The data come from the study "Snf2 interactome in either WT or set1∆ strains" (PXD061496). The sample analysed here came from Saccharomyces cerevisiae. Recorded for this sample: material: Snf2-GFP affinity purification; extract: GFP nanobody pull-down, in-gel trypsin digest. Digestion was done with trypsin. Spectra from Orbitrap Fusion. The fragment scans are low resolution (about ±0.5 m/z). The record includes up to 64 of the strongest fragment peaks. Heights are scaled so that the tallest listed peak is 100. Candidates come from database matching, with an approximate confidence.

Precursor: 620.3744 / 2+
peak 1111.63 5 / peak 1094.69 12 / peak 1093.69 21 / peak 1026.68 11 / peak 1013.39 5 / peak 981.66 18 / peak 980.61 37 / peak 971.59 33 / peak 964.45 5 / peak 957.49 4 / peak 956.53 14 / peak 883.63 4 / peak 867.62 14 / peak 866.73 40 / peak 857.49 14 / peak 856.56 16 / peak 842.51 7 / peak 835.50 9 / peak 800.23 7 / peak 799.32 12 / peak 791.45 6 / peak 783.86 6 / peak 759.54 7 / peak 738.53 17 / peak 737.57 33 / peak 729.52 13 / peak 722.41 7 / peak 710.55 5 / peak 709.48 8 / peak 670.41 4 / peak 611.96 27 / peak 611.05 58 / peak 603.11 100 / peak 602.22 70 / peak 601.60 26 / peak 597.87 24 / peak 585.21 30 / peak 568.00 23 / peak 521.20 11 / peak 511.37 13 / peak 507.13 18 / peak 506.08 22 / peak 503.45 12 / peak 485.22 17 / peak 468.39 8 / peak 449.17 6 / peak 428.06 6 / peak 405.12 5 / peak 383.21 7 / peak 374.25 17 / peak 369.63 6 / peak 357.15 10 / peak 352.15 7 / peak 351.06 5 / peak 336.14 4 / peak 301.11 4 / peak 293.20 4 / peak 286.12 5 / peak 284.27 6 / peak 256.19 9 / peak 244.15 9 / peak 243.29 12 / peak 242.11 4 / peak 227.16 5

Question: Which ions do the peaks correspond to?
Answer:
243.29,y2-NH3
293.20,b2-H2O
374.25,y3
503.45,y4
511.37,b4
611.05,precursor-H2O^2+
709.48,a6
729.52,y6
737.57,b6
738.53,b6 13C
842.51,y7
866.73,b7
867.62,b7 13C
980.61,b8
981.66,b8 13C
1026.68,y9
1093.69,b9
1094.69,b9 13C

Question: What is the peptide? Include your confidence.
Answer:
- [Carbamidomethyl]-RPSILIENLK (0.85)

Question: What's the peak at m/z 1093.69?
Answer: At m/z 1093.69: b9, corresponding to the first 9 residues (RPSILIENL), charge 1+.

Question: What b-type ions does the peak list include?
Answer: b4, b6, b7, b8 and b9.

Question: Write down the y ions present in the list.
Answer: y3, y4, y6, y7 and y9.